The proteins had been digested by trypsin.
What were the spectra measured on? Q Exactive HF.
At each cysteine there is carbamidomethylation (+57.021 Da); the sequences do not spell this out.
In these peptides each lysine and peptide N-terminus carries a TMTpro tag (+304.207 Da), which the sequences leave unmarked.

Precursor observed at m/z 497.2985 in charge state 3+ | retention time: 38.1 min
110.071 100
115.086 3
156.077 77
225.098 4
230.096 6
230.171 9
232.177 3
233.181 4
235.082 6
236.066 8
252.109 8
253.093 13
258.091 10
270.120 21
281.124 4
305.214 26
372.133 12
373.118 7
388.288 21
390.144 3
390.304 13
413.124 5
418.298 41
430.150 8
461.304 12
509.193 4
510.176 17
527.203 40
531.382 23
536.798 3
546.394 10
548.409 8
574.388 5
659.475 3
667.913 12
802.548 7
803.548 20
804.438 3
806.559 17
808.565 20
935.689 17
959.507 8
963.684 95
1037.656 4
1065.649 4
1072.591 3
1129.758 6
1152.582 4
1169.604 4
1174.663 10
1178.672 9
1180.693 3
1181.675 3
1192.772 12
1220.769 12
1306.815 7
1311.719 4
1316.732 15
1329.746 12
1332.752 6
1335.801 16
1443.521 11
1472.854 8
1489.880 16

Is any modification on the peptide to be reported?
The answer is no.

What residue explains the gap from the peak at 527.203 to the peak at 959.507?
That is a gap of 432.304, so it matches lysine (K) with a TMTpro tag (residue mass 432.302).

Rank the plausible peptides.
IIKPCNH
Probability: 0.99

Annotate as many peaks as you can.
imm(H): 110.07
y1: 156.08
int PC-CO: 230.10
y2-H2O: 252.11
y2-NH3: 253.09
int PC: 258.09
y2: 270.12
tag ion: 305.21
int PCN: 372.13
a1: 390.30
y3-NH3: 413.12
b1: 418.30
y3: 430.15
y4-H2O: 509.19
y4-NH3: 510.18
y4: 527.20
b2: 531.38
y6 2+: 536.80
int IK: 546.39
b6 2+: 667.91
int KPCN: 804.44
a3: 935.69
y5: 959.51
b3: 963.68
y6: 1072.59
a5: 1192.77
b5: 1220.77
precursor: 1489.88